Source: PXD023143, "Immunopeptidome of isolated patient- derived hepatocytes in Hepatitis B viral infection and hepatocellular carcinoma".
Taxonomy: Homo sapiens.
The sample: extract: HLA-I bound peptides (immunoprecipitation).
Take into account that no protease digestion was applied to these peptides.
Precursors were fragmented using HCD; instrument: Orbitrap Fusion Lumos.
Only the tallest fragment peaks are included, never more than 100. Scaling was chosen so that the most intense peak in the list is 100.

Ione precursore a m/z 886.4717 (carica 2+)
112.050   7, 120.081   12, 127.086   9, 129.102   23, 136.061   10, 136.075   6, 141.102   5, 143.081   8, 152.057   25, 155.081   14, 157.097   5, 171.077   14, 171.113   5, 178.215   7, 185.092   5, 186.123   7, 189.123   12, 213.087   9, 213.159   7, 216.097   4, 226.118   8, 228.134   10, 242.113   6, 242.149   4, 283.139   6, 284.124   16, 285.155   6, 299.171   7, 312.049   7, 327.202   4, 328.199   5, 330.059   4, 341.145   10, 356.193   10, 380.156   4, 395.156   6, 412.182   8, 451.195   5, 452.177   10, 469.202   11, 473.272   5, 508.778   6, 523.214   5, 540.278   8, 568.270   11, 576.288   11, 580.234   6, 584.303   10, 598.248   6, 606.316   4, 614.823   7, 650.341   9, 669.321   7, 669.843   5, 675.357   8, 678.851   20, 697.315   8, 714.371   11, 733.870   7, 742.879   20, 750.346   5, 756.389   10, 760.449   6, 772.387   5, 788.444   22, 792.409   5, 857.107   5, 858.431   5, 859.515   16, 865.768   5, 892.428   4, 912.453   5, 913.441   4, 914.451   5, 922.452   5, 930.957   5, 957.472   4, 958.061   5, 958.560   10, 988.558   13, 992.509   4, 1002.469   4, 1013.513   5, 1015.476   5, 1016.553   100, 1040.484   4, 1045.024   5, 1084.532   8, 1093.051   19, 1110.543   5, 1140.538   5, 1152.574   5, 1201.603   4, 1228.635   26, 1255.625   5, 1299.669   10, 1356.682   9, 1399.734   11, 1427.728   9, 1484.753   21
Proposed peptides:
- FGSQRVLVEPDAGAGVAV	confident, 99%
PTMs: none; Molecular formula: C78H126N22O25; Calculated mass: 1770.9264 Da; Explained intensity: 49%; Bonds covered: 10 of 17; Measured neutral mass: 1770.929 Da; Stretches of unproven order: F1-R5, V8-E9, P10-D11, A17-V18
Peak assignments: immonium F (120.081); y2-H2O (171.113); y2 (189.123); int AGV (228.134); int PDA (284.124); int GAGV (285.155); int AGVA (299.171); y4-H2O (327.202); int PDAG (341.145); int PDAGA (412.182); int PDAGAG (469.202); y6 (473.272); b9++ (508.778); b5 (576.288); b11++ (614.823); b12++ (650.341); b13-H2O++ (669.843); b6 (675.357); b13++ (678.851); b14++ (714.371); b15-H2O++ (733.870); b15++ (742.879); y9 (756.389); a7 (760.449); b7 (788.444); b16++ (792.409); a9 (988.558); b9 (1016.553); b11 (1228.635); b12 (1299.669); b13 (1356.682); a14 (1399.734); b14 (1427.728); b15 (1484.753)